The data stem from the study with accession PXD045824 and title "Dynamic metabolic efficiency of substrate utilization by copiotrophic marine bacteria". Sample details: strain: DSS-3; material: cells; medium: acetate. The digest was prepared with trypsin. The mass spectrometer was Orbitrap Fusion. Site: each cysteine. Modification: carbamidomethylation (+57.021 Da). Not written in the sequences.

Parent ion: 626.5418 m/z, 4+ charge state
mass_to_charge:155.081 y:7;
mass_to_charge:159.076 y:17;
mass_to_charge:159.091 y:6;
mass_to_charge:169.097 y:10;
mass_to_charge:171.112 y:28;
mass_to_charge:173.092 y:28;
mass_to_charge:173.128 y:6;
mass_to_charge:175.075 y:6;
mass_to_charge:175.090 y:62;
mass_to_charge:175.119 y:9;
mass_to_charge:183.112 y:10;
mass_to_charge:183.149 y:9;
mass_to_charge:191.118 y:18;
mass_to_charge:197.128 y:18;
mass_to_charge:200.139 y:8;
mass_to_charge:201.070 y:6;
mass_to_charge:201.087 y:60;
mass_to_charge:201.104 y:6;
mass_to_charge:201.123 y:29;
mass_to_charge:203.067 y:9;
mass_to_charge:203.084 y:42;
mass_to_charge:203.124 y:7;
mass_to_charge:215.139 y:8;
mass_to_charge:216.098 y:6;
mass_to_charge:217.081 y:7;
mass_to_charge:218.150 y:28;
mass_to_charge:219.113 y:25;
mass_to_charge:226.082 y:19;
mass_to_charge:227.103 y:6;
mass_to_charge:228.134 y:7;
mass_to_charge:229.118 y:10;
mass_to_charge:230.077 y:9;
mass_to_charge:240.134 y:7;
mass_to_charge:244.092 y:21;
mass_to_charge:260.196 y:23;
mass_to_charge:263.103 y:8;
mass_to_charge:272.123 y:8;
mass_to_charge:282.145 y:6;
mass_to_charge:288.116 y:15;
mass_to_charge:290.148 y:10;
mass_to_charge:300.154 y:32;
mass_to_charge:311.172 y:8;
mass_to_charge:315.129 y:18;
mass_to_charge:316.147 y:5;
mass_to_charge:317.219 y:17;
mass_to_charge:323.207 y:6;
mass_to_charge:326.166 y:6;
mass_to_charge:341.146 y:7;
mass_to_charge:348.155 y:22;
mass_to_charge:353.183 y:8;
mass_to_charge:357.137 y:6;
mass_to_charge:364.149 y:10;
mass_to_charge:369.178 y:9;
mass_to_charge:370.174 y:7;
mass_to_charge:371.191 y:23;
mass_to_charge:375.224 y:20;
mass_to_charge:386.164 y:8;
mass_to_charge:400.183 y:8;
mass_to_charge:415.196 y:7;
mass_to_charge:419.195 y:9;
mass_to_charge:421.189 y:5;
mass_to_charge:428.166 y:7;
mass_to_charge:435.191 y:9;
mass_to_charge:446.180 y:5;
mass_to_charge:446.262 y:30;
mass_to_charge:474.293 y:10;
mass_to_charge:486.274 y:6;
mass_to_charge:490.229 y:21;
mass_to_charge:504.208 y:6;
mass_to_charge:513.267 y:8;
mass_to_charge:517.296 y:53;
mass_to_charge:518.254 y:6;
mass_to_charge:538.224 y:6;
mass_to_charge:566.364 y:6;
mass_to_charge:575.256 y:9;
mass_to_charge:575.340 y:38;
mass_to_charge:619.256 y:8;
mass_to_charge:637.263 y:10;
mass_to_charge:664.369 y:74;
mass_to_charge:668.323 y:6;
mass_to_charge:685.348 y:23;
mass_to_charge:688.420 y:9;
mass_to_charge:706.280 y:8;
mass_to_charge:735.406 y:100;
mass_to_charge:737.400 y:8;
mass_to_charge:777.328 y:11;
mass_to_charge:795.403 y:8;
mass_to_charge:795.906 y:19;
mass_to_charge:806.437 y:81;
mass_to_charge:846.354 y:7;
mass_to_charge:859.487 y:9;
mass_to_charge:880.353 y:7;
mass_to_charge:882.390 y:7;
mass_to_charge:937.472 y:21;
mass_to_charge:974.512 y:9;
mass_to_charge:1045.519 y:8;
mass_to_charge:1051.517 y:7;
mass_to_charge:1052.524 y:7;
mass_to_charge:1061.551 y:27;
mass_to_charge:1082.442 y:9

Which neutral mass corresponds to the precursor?
Applying (m/z − 1.00728) × 4 yields 2502.138 Da.

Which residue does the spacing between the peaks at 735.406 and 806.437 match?
The separation is 71.031, consistent with alanine (A) at residue mass 71.037.

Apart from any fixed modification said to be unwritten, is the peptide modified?
Negative.

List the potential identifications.
AMTDFASASAEVAAENMAAFAEVAK 0.99

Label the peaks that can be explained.
mz,ion
175.090,a2
200.139,y2-H2O
201.123,y2-NH3
203.084,b2
218.150,y2
272.123,internal-AAE
282.145,internal-AEV-H2O
288.116,internal-SAE
290.148,internal-AAF
300.154,internal-AEV
315.129,internal-AEN
317.219,y3
348.155,internal-FAE
364.149,internal-TDF
371.191,internal-AEVA
386.164,internal-AAEN
421.189,internal-MAAF
446.262,y4
517.296,y5
619.256,b6-H2O
637.263,b6
664.369,y6
706.280,b7-H2O
735.406,y7
777.328,b8-H2O
806.437,y8
937.472,y9
1051.517,y10
1052.524,y10 isotope
1082.442,b11
Another precursor seems to contribute: VADNITAMSDGNLTVDLK [z=3] - b2 171.112, y2 260.196, y3 375.224, b4 400.183, y4 474.293, b5 513.267, y5 575.340, b7 685.348, y6 688.420, y8 859.487, y9 974.512, y10 1061.551